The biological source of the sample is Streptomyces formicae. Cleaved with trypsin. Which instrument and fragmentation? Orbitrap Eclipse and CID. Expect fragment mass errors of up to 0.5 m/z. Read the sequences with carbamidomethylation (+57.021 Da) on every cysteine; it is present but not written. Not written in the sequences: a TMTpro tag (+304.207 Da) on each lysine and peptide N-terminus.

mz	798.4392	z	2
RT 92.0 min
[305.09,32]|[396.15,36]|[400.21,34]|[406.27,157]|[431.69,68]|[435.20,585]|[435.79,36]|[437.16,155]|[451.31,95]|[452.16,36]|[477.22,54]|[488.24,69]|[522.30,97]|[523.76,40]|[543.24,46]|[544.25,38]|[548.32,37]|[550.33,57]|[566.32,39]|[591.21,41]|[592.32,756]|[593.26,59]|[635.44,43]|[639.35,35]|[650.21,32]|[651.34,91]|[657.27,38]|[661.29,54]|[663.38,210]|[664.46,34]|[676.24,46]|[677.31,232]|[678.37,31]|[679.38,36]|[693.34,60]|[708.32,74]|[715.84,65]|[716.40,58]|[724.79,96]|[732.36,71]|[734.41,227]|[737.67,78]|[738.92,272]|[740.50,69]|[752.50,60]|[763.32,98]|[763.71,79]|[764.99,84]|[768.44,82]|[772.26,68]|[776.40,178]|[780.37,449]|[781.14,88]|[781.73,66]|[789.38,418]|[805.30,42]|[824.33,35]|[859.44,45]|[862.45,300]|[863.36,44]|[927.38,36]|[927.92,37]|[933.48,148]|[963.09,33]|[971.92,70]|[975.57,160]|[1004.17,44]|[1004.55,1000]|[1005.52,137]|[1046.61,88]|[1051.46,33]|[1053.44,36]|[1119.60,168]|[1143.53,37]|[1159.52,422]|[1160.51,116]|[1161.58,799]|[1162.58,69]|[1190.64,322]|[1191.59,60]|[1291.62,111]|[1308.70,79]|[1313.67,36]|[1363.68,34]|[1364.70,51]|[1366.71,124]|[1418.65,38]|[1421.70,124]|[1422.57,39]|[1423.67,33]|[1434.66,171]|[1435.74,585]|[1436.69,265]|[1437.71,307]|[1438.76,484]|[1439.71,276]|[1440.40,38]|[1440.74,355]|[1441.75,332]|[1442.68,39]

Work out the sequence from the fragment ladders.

Precursor at m/z 798.4392 and 2+, hence neutral mass 1594.864 Da.

Take water plus a proton (19.018) as the start and read the y series from the C-terminus:
y? 435.20: +416.18 = residues not identified by this step
y? 550.33: +115.13 = D
y? 862.45: +312.12 = maybe R + R
y? 933.48: +71.03 = A
y? 1004.55: +71.07 = A
y? 1119.60: +115.05 = D
y? 1190.64: +71.04 = A
MH+ - last y ion: 405.23 = T with the terminal +304.21

Take a proton (1.007) as the start and read the b series from the N-terminus:
b1 406.27: +405.26 = T with the terminal +304.21
b2 477.22: +70.95 = A
b3 592.32: +115.10 = D
b4 663.38: +71.06 = A
b? 975.57: +312.19 = maybe R + R
b? 1046.61: +71.04 = A
b? 1161.58: +114.97 = D
b? 1308.70: +147.12 = F
b? 1421.70: +113.00 = L/I
What remains between the final b ion and the whole peptide (MH+, less water)? 156.16 = R

Given the precursor mass, the b ion at 975.57 and the y ion at 862.45 break bonds that are 241.14 apart: tentatively L/I + Q, order unknown

Partial sequence: TADAA[gap 241.14]ADFLR. Leu and Ile weigh the same, so both are written L.

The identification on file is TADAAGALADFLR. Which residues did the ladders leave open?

241.14 Da is GAL, whose residues add up to 241.143.
Calculated mass 1594.864 Da; observed 1594.864 Da.

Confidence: 99%
Peak labels: b1 = 406.27 | y3 = 435.20 | b2 = 477.22 | y4 = 550.33 | b3 = 592.32 | b3 isotope = 593.26 | a4 = 635.44 | b4 = 663.38 | b4 isotope = 664.46 | b5 or y6 = 734.41 | precursor-H2O 2+ = 789.38 | y8 = 862.45 | y8 isotope = 863.36 | y9 = 933.48 | b8 = 975.57 | y10 = 1004.55 | y10 isotope = 1005.52 | b9 = 1046.61 | y11 = 1119.60 | b10-H2O = 1143.53 | b10 = 1161.58 | b10 isotope = 1162.58 | y12 = 1190.64 | y12 isotope = 1191.59 | b11 = 1308.70 | b12 = 1421.70 | b12 isotope = 1422.57